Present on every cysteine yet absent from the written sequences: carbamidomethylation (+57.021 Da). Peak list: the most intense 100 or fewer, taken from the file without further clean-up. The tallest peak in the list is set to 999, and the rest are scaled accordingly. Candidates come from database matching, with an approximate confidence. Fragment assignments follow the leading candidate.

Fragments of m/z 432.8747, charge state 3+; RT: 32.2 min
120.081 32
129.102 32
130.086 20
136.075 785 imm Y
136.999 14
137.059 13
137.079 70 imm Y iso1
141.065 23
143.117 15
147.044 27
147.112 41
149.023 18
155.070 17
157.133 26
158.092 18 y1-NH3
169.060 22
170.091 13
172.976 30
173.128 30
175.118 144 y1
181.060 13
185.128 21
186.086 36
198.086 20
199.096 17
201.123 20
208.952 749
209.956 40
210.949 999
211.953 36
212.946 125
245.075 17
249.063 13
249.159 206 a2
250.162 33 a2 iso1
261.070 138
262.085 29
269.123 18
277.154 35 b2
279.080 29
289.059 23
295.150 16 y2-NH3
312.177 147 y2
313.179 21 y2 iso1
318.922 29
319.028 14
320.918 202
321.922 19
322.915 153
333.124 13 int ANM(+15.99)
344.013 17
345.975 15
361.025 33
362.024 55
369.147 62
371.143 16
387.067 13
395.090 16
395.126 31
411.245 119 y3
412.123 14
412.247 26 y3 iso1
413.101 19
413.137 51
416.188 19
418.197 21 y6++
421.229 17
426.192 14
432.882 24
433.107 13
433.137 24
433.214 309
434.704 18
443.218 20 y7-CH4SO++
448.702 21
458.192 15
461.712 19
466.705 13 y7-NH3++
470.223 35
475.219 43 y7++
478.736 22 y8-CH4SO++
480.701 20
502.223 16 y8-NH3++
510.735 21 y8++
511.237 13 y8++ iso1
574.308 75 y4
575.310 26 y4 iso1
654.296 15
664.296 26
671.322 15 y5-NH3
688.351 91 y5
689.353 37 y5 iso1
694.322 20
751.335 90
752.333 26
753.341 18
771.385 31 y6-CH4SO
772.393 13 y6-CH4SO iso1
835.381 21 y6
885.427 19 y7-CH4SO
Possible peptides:
* YLANM(+15.99)NYVHR - 99%
Mods: oxidation on M5; Chemical formula: C57H85N17O16S; Precursor error: -4.5 ppm; Share of listed intensity explained: 34%; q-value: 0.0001; Source protein: Ephrin type-A receptor 2 (EPHA2, P29317); Taxon: Homo sapiens; Precursor neutral mass: 1295.602 Da; Order not shown by the fragments: Y1-L2

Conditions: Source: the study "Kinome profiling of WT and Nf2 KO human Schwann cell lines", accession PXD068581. Source species: Homo sapiens. Recorded for this sample: strain: hTERT ipn02.3 2lambda Schwann cell line; material: cultured Schwann cells; genotype: NF2 knockout; clone: NF2 knockout clone 3; medium: DMEM with 10% fetal bovine serum; extract: multiplexed kinase inhibitor bead (MIB) enrichment. Cleaved with trypsin. Precursors were fragmented using HCD; instrument: Q Exactive HF.